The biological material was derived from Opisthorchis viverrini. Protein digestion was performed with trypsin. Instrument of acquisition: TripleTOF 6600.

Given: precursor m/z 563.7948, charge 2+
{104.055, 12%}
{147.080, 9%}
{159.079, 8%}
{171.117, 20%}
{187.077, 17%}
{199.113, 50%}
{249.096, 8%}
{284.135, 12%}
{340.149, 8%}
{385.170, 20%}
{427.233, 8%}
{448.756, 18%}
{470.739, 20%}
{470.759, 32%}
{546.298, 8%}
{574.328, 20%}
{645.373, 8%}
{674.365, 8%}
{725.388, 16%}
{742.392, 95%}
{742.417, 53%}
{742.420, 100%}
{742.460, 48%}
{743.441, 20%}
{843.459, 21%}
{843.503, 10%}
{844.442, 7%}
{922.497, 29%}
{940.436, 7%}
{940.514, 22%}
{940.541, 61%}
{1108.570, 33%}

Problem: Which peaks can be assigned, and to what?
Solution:
ion	m/z
y7	742.420
y9++	470.759
y9-H2O	922.497
y9	940.514
y8	843.459
b4	385.170
y5	574.328
y7-NH3	725.388
a2	159.079
y6	645.373

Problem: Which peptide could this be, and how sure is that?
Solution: DAPTPAGTLQR
Certainty: very high, 99%

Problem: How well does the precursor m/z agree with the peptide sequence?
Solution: Expected m/z 563.7962; deviation -2.5 ppm.

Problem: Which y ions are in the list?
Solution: y5, y6, y7, y8 and y9.

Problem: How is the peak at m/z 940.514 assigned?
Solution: The m/z 940.514 peak is y9, meaning the last 9 residues (PTPAGTLQR), charge 1+.

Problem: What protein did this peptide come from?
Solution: DUF4139 domain-containing protein (T265_14322, A0A074ZNH4), residues 528 to 538; the same sequence is also encoded elsewhere (other genes: 1).